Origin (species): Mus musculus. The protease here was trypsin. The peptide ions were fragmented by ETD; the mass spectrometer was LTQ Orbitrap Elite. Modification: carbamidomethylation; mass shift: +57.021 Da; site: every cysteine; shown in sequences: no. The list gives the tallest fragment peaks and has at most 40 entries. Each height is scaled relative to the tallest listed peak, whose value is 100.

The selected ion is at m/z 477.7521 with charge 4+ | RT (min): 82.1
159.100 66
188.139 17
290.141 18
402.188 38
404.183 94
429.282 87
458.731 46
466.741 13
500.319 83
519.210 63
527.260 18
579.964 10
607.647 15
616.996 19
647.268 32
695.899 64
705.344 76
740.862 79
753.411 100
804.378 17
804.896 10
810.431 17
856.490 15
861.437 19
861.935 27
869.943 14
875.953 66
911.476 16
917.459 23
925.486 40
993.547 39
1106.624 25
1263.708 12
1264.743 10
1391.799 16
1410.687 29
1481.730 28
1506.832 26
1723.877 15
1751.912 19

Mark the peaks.
159.100 [z1], 290.141 [z2], 404.183 [z3], 519.210 [z4], 647.268 [z5], 402.188 [z6++], 458.731 [z7++], 527.260 [z8++], 705.344 [z11++], 740.862 [z12++], 804.896 [z13++], 861.437 [z14++], 607.647 [z15+++], 188.139 [c2], 429.282 [c4], 500.319 [c5], 856.490 [c8], 993.547 [c9], 1106.624 [c10], 695.899 [c12++], 753.411 [c13++], 810.431 [c14++], 875.953 [c15++], 804.378 [z6+H], 917.459 [z7+H], 1410.687 [z11+H], 1481.730 [z12+H], 861.935 [z14++ iso1]

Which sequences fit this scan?
AVLQAEVQHLRQDNMR
How sure: 99%
Also possible: none

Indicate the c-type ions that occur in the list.
c2, c4, c5, c8, c9, c10, c12, c13, c14 and c15.

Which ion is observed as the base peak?
m/z 753.411 = c13++; the first 13 residues (AVLQAEVQHLRQD), charge 2+.